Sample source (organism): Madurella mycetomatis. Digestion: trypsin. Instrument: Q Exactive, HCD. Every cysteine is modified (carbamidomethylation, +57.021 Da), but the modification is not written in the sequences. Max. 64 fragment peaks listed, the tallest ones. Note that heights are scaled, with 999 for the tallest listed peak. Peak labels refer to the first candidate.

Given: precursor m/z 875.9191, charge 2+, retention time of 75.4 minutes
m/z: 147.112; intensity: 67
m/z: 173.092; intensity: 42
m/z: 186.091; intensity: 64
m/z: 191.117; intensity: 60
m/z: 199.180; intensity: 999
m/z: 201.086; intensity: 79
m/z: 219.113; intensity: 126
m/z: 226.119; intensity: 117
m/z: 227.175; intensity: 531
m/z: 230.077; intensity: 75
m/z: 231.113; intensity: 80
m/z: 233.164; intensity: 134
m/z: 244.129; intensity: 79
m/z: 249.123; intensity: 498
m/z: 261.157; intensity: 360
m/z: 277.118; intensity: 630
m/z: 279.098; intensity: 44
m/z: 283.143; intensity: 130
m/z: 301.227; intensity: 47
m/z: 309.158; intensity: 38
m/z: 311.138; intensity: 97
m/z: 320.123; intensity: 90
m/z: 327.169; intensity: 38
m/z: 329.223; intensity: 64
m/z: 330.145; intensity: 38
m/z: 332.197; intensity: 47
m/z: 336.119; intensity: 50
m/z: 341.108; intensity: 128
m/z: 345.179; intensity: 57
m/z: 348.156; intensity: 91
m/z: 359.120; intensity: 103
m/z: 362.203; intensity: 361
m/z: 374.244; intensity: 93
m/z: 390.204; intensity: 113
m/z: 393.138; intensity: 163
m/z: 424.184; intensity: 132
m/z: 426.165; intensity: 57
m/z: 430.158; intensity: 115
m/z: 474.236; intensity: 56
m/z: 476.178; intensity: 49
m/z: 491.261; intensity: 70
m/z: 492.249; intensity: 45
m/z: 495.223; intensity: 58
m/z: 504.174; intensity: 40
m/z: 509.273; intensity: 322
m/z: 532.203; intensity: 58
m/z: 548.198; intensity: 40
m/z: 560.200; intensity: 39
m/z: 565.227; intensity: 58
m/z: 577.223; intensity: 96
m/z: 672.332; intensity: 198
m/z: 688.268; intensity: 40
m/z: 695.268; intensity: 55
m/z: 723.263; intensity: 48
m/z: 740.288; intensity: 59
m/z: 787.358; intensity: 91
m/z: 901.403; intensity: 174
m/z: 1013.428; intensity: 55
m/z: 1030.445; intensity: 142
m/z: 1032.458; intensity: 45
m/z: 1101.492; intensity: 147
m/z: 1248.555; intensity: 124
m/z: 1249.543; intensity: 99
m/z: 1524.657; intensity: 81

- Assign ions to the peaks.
  147.112: y1 +K; 261.157: y2 +N; 362.203: y3 +T; 509.273: y4 +F; 672.332: y5 +Y; 787.358: y6 +D; 901.403: y7 +N; 1030.445: y8 +E; 1101.492: y9 +A; 1248.555: y10 +F; 1524.657: y12 +FE; 227.175: b2 +LI; 374.244: b3 +F; 244.129: y2-NH3; 345.179: y3-NH3; 491.261: y4-H2O; 492.249: y4-NH3; 1013.428: y8-NH3; 199.180: a2; 173.092: internal AE-CO; 191.117: internal FA-CO; 201.086: internal AE; 219.113: internal FA; 230.077: internal ND; 231.113: internal FT-H2O; 249.123: internal FT; 277.118: internal FE; 279.098: internal DY; 283.143: internal YF-CO; 311.138: internal YF; 330.145: internal EFA-H2O; 341.108: internal END-H2O; 348.156: internal EFA; 359.120: internal END; 390.204: internal IFE; 393.138: internal NDY; 424.184: internal FEF; 426.165: internal DYF; 430.158: internal AEND; 495.223: internal FEFA

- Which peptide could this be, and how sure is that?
  LIFEFAENDYFTNK
P(correct): 0.99